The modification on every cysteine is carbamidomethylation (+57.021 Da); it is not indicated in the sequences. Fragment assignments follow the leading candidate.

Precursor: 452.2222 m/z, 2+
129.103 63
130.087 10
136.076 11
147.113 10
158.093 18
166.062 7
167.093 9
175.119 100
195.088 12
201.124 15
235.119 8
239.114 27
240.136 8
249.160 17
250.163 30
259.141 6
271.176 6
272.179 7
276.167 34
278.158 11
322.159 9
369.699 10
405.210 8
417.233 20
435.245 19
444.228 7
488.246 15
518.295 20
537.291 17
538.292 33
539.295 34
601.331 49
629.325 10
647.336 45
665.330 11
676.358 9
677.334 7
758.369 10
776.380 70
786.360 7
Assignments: 158.093 is y1-NH3, 175.119 is y1, 239.114 is b2, 322.159 is y2, 488.246 is y4-CH4SO, 601.331 is y5-CH4SO, 665.330 is y5
Rank 1: THLETM[Oxidation]R (0.95)
Mods: oxidation on M6 | Intensity explained: 28% | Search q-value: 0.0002 | Species: Moorella thermoacetica | Observed mass: 902.430 Da | Residues the ladder does not order: T1-H2, L3-T5
Probable co-eluting peptide: KEEIETR (2+, m/z 452.74): 276.167 is y2, 405.210 is y3, 518.295 is y4, 647.336 is y5, 776.380 is y6

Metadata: Sample from Moorella thermoacetica ATCC 39073. Protease for the digest: trypsin. How were the spectra acquired? On Orbitrap Fusion Lumos, using HCD.